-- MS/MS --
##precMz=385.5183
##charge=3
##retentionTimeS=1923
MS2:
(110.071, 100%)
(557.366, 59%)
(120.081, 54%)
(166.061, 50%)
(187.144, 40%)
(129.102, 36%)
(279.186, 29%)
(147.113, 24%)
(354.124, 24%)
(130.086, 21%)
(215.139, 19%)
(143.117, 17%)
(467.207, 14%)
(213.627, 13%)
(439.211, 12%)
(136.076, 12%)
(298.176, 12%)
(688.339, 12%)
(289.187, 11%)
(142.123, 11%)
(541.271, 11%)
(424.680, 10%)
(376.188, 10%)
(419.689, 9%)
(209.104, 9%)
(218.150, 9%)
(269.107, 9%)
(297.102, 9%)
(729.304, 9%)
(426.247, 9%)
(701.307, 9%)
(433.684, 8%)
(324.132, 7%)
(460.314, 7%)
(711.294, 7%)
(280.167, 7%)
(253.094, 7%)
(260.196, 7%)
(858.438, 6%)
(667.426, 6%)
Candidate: (fo)-HMGLFDHAAK
Posterior probability: 0.85
Calculated mass: 1153.5339 Da
Error: -0.7 ppm
Explained intensity: 68%
Bond coverage: 9 of 9
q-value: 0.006
From protein: Isocitrate dehydrogenase [NAD] subunit alpha, mitochondrial (Idh3a, Q9D6R2)
Order not fixed by the main ion series: none
Ions assigned: imm(H) = 110.071 | imm(F) = 120.081 | b1 = 166.061 | y1-H2O = 129.102 | y1 = 147.113 | b3 = 354.124 | y1-NH3 = 130.086 | b4 = 467.207 | y4++ = 213.627 | a4 = 439.211 | y6 = 688.339 | y3 = 289.187 | y5 = 541.271 | b7-H2O++ = 424.680 | LFD internal = 376.188 | HA internal = 209.104 | y2 = 218.150 | a2 = 269.107 | b2 = 297.102 | b6 = 729.304 | y4 = 426.247 | a6 = 701.307 | b7++ = 433.684 | DHA internal = 324.132 | b6-H2O = 711.294 | DH internal = 253.094 | y8 = 858.438

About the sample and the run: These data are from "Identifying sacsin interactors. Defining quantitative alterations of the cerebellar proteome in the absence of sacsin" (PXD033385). The study covers Homo sapiens and Mus musculus. The sample: strain: C57BL/6; material: cerebellum; genotype: wild type; extract: whole tissue lysate (8 M urea); method: Orbitrap Exploris 480. Proteolytic enzyme: trypsin. Ions fragmented via HCD.